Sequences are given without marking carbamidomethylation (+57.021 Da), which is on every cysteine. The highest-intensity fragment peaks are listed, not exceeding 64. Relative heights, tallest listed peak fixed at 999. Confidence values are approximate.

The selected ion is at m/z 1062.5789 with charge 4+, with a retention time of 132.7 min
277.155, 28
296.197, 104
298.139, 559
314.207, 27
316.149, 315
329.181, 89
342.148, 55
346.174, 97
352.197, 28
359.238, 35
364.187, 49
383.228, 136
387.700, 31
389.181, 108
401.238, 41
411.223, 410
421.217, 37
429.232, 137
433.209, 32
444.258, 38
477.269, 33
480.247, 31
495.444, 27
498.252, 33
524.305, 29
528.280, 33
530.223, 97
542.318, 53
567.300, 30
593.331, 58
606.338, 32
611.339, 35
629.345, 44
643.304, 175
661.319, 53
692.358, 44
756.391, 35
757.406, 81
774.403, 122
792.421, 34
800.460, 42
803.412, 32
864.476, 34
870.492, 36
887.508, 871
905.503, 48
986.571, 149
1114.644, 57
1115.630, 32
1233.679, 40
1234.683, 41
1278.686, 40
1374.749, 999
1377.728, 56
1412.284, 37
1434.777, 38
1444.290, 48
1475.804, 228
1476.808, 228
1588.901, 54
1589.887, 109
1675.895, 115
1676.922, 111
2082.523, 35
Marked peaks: y3 +ALR = 359.238, y8 = 887.508, y8++ = 444.258, y9 +V = 986.571, y10 +Q = 1114.644, y12 +PY = 1374.749, y13 +T = 1475.804, y14 +L = 1588.901, y15 +S = 1675.895, b3 +DLS = 316.149, b4 +I = 429.232, b5 +L = 542.318, b6 +S = 629.345, b7 +Y = 792.421, b8 +L = 905.503, b11 +SQL = 1233.679, y8-NH3 = 870.492, y26-H2O++ = 1434.777, b3-H2O = 298.139, b4-H2O = 411.223, b5-H2O = 524.305, b6-H2O = 611.339, b7-H2O = 774.403, b25-H2O++ = 1377.728, b27-H2O++ = 1476.808, a4 = 401.238, int. YL = 277.155, int. LSI-H2O = 296.197, int. LSI = 314.207, int. LSQ = 329.181, int. PPM[Oxidation] = 342.148, int. LSY-H2O = 346.174, int. LSY = 364.187, int. PYQ = 389.181, int. ILSY = 477.269, b11 M+1 = 1234.683
Match: DLSILSYLSQLQPPM[Oxidation]PKPLSPLHSLTPYQVPFNAVALR
P(correct): 90%
Next best: none
Formula: C197H312N48O54S | Calculated monoisotopic mass: 4246.2864 Da | Precursor mass error: +0.0 ppm | Share of listed intensity explained: 78% | Backbone bonds with an ion: 15 of 37 | Protein match: Polynucleotide 5'-hydroxyl-kinase NOL9 (NOL9, Q5SY16) | Protein's organism: Homo sapiens | Precursor neutral mass: 4246.286 Da | Residues the ladder does not order: D1-S3, S9-L11, Q12-H23, P27-Y28, P31-V35, A36-R38

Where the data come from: Organism of origin: Homo sapiens. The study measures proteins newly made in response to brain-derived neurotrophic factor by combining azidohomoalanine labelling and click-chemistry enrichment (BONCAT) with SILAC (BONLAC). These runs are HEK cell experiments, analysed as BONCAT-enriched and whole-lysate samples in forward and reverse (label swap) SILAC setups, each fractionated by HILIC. Experimental condition: material: cultured cells; fraction: HILIC fraction 10. For digestion, trypsin was used. The data were collected using HCD fragmentation.